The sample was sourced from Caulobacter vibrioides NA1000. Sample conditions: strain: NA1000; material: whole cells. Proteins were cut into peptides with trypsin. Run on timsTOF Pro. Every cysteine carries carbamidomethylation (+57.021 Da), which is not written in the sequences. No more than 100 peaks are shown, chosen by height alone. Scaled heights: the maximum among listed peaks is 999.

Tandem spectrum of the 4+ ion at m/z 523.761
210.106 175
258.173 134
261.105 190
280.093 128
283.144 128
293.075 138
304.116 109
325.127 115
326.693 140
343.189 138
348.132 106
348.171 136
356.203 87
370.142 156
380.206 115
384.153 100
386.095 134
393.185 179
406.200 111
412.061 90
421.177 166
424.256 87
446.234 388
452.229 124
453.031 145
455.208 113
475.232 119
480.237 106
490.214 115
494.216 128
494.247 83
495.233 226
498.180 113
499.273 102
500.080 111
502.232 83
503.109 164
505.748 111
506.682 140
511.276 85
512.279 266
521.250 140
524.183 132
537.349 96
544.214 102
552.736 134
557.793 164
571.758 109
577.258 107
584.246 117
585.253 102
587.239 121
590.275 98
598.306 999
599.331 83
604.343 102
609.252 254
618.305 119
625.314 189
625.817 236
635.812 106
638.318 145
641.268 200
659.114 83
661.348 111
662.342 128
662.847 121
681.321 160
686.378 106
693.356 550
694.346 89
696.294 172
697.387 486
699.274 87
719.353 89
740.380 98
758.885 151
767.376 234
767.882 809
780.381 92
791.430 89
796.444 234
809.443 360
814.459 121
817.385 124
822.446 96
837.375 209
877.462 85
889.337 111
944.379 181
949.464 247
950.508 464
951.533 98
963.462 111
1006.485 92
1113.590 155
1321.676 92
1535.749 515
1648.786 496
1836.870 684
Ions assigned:
y4	511.276
y5	598.306
y6	697.387
y7	796.444
y9	950.508
y10	1113.590
y11^2	625.817
y12	1321.676
y12^2	661.348
y14^2	767.376
y15	1648.786
y17	1836.870
b11^2	571.758
y4-NH3	494.247
b7-H2O	638.318
STD internal	304.116
HYGP internal	455.208
PDAHY internal	584.246
PDAHYG internal	641.268
Peptide call: VGVSTDPDAHYGPVVSAQHR (0.99)
Modifications: none
Monoisotopic mass: 2091.0134 Da
Matched intensity: 29%
Backbone bonds with an ion: 11 of 19
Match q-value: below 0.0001
Protein: methylmalonate-semialdehyde dehydrogenase (CoA acylating) (CCNA_02357, A0A0H3CA89)
Position in protein: 311-330
Precursor neutral mass: 2091.015 Da
Order taken from the database: V1-V3, S4-T5, P7-D8, G12-P13, A17-R20